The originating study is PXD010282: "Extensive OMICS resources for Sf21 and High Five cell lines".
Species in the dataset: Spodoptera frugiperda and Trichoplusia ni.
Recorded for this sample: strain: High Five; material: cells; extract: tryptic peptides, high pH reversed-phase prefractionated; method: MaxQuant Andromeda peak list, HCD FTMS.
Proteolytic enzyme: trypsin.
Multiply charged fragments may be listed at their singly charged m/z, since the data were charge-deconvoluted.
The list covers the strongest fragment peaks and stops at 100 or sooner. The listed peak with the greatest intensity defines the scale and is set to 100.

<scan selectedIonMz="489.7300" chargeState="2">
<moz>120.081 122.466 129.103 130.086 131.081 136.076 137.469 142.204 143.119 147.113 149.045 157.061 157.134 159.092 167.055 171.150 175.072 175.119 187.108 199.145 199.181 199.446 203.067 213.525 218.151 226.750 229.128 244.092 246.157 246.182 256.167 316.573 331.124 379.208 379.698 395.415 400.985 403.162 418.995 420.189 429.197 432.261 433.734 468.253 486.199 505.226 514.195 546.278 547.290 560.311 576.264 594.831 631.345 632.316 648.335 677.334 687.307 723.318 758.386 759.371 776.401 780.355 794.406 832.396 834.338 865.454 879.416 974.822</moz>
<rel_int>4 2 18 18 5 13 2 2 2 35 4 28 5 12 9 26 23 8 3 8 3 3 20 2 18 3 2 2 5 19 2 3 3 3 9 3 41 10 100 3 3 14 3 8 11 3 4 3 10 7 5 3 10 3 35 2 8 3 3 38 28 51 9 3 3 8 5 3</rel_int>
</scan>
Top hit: SDQTDWVK
How sure: 99%
Lower-ranked matches: -
Modifications: none
Molecular formula: C42H63N11O16
Calculated monoisotopic mass: 977.4454 Da
Explained intensity: 39%
Bonds covered: 6 of 7
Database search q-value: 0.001
Species: Trichoplusia ni
Order not fixed by the main ion series: S1-D2
Peak labels: y6-17 at 759.371, y1 at 147.113, y5 at 648.335, y6 at 776.401, a2 at 175.072, b2 at 203.067, y2 at 246.182, y1-18 at 129.103, y1-17 at 130.086, y3 at 432.261, immonium W at 159.092, int(TDW) at 403.162, y4 at 547.290, y6-18^2 at 379.698, y6-18 at 758.386, b3 at 331.124